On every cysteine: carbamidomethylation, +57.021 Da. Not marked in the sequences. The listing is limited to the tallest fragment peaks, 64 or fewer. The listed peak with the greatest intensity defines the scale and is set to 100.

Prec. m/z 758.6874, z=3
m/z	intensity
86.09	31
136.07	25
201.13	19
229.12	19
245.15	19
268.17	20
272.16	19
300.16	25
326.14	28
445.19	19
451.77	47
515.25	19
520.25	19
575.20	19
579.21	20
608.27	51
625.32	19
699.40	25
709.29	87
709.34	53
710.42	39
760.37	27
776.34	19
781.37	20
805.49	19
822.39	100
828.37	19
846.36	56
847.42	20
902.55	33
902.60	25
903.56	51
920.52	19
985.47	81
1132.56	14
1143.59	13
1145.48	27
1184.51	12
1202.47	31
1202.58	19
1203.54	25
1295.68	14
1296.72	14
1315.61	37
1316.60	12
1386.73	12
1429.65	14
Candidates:
* SIADCVEALLGCYLTSCGER (good)
Mods: only the fixed ones; Mass error: +12.2 ppm; Bonds covered: 7 of 19; Protein: Endoribonuclease Dicer (DICER1, Q9UPY3); Stretches of unproven order: S1-I2, D4-A8, C12-Y13, T15-R20
Fragment annotation:
86.09	31	imm(L/I)
136.07	25	unknown
201.13	19	b2
229.12	19	unknown
245.15	19	unknown
268.17	20	unknown
272.16	19	b3
300.16	25	unknown
326.14	28	unknown
445.19	19	unknown
451.77	47	unknown
515.25	19	unknown
520.25	19	unknown
575.20	19	unknown
579.21	20	unknown
608.27	51	unknown
625.32	19	unknown
699.40	25	unknown
709.29	87	y6
709.34	53	unknown
710.42	39	unknown
760.37	27	unknown
776.34	19	unknown
781.37	20	unknown
805.49	19	unknown
822.39	100	y7
828.37	19	b8-H2O
846.36	56	b8
847.42	20	unknown
902.55	33	unknown
902.60	25	unknown
903.56	51	unknown
920.52	19	unknown
985.47	81	unknown
1132.56	14	unknown
1143.59	13	unknown
1145.48	27	y9
1184.51	12	unknown
1202.47	31	y10
1202.58	19	unknown
1203.54	25	unknown
1295.68	14	unknown
1296.72	14	unknown
1315.61	37	unknown
1316.60	12	unknown
1386.73	12	unknown
1429.65	14	unknown

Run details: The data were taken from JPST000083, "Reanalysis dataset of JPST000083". The biological source of the sample is Homo sapiens. The sample: strain: 414C2 induced pluripotent stem cell line; material: cells. Peptides were produced with trypsin as the protease. Run on TripleTOF 5600.